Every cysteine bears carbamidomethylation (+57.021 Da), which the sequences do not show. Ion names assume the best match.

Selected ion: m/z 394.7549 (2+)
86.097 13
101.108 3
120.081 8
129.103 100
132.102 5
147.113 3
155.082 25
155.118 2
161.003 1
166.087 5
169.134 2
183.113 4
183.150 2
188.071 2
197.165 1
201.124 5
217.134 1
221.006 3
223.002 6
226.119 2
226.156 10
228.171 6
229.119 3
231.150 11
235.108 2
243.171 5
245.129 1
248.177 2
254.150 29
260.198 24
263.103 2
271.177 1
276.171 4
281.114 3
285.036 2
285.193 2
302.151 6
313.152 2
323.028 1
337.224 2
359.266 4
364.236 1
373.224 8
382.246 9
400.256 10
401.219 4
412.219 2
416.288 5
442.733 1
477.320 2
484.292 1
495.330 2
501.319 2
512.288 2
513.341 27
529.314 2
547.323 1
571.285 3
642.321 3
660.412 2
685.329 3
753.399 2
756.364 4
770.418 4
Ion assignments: 132.102 [y1] | 260.198 [y2] | 359.266 [y3] | 416.288 [y4] | 513.341 [y5] | 660.412 [y6] | 276.171 [b2] | 373.224 [b3] | 529.314 [b5] | 243.171 [y2-NH3] | 512.288 [b5-NH3] | 101.108 [a1] | 248.177 [a2] | 501.319 [a5] | 254.150 [PGV internal] | 285.193 [GVK internal] | 302.151 [FPG internal] | 382.246 [PGVK internal] | 401.219 [FPGV internal] | 86.097 [immonium L/I] | 120.081 [immonium F]
Leading candidate: KFPGVKL (confidence 99%)
Molecular formula: C39H65N9O8
Precursor mass error: -0.5 ppm
Share of listed intensity explained: 40%
Bond coverage: 6 of 6
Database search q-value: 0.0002
Precursor neutral mass: 787.495 Da
Specificity: one end was not made by the enzyme
Residues the ladder does not order: none

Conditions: Sample organism: Caenorhabditis elegans. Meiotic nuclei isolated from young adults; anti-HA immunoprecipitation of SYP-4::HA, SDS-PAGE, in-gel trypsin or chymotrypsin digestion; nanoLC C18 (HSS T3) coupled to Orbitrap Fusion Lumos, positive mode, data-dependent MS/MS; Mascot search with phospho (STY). Experimental condition: strain: syp-4::ha(ie29); gfp::cosa-1(meIs8); genotype: HA-tagged SYP-4, GFP-tagged COSA-1; material: meiotic nuclei from germline; time: young adult (48 hours after L1); medium: peptone-enriched nematode growth medium with E. coli OP50; treatment: bait: anti-HA antibody (SYP-4::HA); extract: anti-HA immunoprecipitation, in-gel digestion. Digestion enzyme: chymotrypsin.